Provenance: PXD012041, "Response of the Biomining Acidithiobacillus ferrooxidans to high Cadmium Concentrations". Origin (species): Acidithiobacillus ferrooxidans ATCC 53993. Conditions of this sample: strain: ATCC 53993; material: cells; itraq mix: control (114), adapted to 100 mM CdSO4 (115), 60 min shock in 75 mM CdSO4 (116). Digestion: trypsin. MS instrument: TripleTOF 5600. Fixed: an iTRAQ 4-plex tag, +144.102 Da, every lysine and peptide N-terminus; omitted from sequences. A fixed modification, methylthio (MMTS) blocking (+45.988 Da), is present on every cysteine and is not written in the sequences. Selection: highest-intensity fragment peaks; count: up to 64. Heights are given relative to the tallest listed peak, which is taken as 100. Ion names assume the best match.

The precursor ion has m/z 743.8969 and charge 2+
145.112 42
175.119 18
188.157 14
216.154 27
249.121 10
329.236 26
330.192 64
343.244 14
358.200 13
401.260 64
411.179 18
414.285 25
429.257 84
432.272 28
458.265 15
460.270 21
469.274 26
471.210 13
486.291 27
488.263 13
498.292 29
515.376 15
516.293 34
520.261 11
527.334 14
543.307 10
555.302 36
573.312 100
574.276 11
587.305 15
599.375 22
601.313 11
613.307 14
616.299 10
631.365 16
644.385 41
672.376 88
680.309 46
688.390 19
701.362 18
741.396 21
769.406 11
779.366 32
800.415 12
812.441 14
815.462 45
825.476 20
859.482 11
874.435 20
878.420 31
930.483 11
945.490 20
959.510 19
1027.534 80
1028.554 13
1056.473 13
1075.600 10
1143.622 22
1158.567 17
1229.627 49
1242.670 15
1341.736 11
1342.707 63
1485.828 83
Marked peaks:
y9	1027.534
y11	1229.627
y7	815.462
a3	432.272
y4-NH3	469.274
b2	329.236
b3	460.270
y1	175.119
y10	1158.567
y8	930.483
Proposed peptide: LAMPDSEIPLTR [99%]
Precursor mass error: -12.8 ppm
Protein: Rrf2 family transcriptional regulator (DN052_04300, A0A2W1K5N0)
Neutral mass: 1485.779 Da
Stretches of unproven order: S6-T11